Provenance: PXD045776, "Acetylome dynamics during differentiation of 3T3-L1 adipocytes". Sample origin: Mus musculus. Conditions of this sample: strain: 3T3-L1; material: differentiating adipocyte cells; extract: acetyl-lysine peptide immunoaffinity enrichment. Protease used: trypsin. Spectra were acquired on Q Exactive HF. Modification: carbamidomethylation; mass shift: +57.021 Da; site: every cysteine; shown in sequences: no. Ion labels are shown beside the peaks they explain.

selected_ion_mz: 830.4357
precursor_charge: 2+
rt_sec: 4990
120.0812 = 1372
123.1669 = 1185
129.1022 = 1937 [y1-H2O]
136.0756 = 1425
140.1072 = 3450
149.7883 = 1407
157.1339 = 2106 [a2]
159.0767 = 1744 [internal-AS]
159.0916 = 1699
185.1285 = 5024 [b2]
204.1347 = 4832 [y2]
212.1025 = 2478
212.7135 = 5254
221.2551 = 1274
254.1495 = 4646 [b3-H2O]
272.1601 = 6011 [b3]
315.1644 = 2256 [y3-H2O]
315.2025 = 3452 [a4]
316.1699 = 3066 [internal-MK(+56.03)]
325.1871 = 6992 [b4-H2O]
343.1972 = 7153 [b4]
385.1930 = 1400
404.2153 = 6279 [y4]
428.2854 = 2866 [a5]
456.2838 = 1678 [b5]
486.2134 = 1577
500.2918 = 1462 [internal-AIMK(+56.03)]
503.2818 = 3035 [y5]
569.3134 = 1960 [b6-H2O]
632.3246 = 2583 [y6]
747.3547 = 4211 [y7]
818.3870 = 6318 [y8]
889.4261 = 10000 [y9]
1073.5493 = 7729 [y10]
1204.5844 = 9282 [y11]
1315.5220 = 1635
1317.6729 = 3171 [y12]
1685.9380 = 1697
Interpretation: IASAIMK(+56.03)AADEVAEGK
Chance of being right: 90%
Mods: propionylation on K7; Theoretical neutral mass: 1658.8549 Da; Mass error: +1.2 ppm; Bond coverage: 12 of 15; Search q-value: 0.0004; Protein match: Fumarate hydratase, mitochondrial (Fh, P97807); Protein positions: 113-128; Species: Mus musculus; Order not shown by the fragments: I1-A2, A13-E14, G15-K16